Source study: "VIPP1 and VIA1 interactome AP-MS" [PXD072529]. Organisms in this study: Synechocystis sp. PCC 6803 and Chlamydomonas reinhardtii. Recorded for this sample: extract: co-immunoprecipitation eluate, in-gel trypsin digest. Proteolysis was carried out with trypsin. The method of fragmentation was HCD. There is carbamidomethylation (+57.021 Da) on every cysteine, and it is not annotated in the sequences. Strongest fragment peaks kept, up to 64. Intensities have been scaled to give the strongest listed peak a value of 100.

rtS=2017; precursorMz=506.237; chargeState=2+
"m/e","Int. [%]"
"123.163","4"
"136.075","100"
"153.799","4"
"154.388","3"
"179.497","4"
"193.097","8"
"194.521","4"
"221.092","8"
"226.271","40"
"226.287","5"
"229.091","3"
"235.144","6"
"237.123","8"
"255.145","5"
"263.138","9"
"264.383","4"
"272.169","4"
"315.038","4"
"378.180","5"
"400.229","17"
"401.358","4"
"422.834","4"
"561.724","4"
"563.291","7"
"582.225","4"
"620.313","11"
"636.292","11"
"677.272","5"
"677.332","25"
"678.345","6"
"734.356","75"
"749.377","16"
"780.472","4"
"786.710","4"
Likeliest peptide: GGYGGGYGAPR
Probability correct: 99%
Close rivals: nothing close
Formula: C44H62N14O14; Cleavages seen: 6 of 10; Source protein: RNA helicase (CHLRE_10g427700v5, A0A2K3D9L7); Protein's organism: Chlamydomonas reinhardtii; Precursor neutral mass: 1010.459 Da; Order not shown by the fragments: G1-Y3, G8-A9, P10-R11
Annotation:
y2 +PR	272.169
y4 +GA	400.229
y5 +Y	563.291
y6 +G	620.313
y7 +G	677.332
y8 +G	734.356
y2-NH3	255.145
int(GY-CO)	193.097
int(GY)	221.092
imm. Y	136.075